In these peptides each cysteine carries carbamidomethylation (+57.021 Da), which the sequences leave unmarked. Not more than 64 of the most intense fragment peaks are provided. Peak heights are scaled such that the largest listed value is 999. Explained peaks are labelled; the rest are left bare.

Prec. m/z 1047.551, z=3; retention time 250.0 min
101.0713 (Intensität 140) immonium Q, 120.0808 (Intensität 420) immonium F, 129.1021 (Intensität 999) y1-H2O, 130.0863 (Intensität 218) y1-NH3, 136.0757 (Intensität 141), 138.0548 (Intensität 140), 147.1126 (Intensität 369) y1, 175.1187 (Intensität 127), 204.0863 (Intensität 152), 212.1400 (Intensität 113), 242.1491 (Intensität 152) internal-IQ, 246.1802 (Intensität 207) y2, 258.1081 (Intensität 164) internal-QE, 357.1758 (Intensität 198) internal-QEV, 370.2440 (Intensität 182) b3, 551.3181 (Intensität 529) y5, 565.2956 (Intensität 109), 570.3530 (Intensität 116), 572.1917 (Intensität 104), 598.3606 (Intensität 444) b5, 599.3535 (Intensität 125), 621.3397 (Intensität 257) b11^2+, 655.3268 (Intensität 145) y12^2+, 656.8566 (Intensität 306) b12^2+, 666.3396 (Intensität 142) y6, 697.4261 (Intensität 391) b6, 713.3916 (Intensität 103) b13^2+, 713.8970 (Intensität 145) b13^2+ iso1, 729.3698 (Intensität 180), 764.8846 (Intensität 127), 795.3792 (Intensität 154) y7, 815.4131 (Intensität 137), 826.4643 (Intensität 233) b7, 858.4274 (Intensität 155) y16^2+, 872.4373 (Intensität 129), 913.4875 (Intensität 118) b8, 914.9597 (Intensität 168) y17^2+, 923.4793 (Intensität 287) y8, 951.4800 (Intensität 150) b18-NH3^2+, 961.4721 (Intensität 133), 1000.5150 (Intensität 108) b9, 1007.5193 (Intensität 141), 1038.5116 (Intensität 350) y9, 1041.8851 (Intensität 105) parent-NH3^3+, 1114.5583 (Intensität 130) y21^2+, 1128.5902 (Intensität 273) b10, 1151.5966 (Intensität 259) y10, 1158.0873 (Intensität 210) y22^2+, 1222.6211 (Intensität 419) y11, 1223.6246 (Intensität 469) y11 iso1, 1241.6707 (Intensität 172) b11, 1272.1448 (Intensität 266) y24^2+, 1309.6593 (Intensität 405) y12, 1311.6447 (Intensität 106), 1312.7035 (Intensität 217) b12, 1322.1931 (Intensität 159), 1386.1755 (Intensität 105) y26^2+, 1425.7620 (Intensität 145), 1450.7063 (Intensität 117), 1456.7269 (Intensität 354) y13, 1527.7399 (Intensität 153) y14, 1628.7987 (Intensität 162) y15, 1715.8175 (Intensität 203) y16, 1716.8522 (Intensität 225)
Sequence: KIQEVVESSQLALSTAFSALDKEDTGFVK
Match probability: 0.99
Lower-ranked matches: none
Chemical formula: C139H226N34O48 | Cleavages seen: 23 of 28 | Source protein: EF-hand calcium-binding domain-containing protein 6 (EFCAB6, Q5THR3) | Protein's organism: Homo sapiens | Observed mass: 3139.631 Da | Stretches of unproven order: K1-Q3, E4-V5, T25-F27

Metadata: The sample comes from Homo sapiens. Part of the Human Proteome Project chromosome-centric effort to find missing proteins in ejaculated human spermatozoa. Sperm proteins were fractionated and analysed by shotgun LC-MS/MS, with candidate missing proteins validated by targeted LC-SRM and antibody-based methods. Experimental condition: material: ejaculated spermatozoa. Enzyme used for proteolysis: trypsin. Peptide fragmentation: HCD.